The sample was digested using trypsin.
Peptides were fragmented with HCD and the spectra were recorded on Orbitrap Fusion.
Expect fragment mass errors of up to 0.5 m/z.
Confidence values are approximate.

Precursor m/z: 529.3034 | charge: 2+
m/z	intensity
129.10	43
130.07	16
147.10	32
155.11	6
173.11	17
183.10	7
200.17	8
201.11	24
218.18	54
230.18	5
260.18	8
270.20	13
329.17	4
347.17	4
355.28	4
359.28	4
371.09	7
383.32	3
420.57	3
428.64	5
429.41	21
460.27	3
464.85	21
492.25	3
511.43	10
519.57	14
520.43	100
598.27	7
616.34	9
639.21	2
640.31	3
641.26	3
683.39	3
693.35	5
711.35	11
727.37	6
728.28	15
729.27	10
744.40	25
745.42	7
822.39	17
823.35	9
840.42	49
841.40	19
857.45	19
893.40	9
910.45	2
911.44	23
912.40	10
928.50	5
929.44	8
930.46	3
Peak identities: 147.10 = y1+, 218.18 = y2+, 347.17 = y3+, 460.27 = y4+, 616.34 = y5+, 744.40 = y6+, 857.45 = y7+, 429.41 = y7++, 928.50 = y8+, 464.85 = y8++, 598.27 = b5+, 711.35 = b6+, 840.42 = b7+, 911.44 = b8+, 129.10 = y1-H2O+, 200.17 = y2-H2O+, 329.17 = y3-H2O+, 727.37 = y6-NH3+, 910.45 = y8-H2O+, 183.10 = b2-H2O+, 693.35 = b6-H2O+, 822.39 = b7-H2O+, 893.40 = b8-H2O+, 173.11 = a2+, 683.39 = a6+, 201.11 = b2+ or y2-NH3+, 520.43 = parent-H2O++, 745.42 = y6+ isotope, 841.40 = b7+ isotope, 912.40 = b8+ isotope
Best hit: EAIQRLEAK
Est. probability: 0.99
PTMs: none
Molecular formula: C45H80N14O15
Calculated mass: 1056.5928 Da
Mass error: -0.5 ppm
Backbone bonds with an ion: 8 of 8
Observed mass: 1056.592 Da
Order not shown by the fragments: none